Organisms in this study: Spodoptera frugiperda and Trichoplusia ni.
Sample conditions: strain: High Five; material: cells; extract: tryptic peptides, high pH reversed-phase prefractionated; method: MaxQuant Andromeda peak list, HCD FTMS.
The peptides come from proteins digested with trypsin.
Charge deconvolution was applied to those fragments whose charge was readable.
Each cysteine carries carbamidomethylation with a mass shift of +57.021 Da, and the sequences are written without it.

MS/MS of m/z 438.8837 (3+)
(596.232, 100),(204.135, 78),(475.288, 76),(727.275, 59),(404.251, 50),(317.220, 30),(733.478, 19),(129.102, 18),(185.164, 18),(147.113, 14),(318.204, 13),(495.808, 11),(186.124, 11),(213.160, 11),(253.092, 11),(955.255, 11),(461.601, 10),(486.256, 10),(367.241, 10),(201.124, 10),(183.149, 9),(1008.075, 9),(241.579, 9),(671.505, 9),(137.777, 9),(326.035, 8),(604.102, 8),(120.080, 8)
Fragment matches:
m/z 147.11: y1 +K
m/z 204.14: y2 +G
m/z 317.22: y3 +L
m/z 404.25: y4 +S
m/z 475.29: y5 +A
m/z 486.26: y9++
m/z 596.23: b5
m/z 727.28: b6 +M
m/z 129.10: y1-H2O
m/z 186.12: y2-H2O
m/z 201.12: internal SL
m/z 253.09: internal HD
Possible identities:
1) DDLHDMLASLGK: 99%
PTMs: none | Molecular formula: C55H91N15O20S | Calculated mass: 1313.6286 Da | Precursor mass error: +0.5 ppm | Taxon: Spodoptera frugiperda | Neutral mass: 1313.629 Da